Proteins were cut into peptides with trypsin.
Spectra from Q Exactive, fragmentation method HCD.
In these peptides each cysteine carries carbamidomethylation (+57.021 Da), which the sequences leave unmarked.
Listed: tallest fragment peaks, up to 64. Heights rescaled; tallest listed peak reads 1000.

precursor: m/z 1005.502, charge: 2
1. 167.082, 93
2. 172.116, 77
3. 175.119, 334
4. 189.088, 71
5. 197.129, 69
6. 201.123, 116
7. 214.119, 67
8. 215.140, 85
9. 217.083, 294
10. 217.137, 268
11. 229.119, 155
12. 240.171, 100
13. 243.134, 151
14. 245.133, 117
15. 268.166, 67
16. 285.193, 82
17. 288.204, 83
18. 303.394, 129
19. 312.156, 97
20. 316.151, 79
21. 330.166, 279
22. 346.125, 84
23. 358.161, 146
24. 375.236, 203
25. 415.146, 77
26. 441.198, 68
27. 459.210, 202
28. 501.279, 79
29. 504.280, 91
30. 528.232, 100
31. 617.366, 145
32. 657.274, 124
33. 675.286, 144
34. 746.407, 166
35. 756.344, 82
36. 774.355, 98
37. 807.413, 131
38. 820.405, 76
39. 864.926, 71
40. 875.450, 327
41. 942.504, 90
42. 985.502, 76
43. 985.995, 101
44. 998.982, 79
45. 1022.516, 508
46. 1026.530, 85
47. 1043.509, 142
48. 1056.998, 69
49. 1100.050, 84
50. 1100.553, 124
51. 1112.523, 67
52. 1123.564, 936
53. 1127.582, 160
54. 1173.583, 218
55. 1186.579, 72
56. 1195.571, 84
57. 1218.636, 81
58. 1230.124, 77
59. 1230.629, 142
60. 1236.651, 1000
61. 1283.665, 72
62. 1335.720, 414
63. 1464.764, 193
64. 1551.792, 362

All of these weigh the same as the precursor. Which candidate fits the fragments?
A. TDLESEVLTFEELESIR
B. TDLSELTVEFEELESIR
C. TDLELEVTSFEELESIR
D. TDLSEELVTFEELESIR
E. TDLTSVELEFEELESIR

TDLESEVLTFEELESIR, listed as A.

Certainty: very strong
Explained peaks: 1236.651 (y10), 1123.564 (y9), 1022.516 (y8), 1335.720 (y11), 1551.792 (y13), 175.119 (y1), 875.450 (y7), 217.083 (b2), 330.166 (b3), 375.236 (y3), 459.210 (b4), 1464.764 (y12), 746.407 (y6), 229.119 (internal DL), 243.134 (internal LE), 358.161 (internal DLE), 617.366 (y5), 675.286 (b6), 657.274 (b6-H2O), 201.123 (internal SI), 528.232 (b5-H2O), 774.355 (b7), 312.156 (b3-H2O), 504.280 (y4), 215.140 (internal LT), 346.125 (internal ESE), 288.204 (y2), 756.344 (b7-H2O), 1218.636 (y10-H2O), 316.151 (internal SEV), 189.088 (a2), 197.129 (internal LT-H2O), 441.198 (b4-H2O)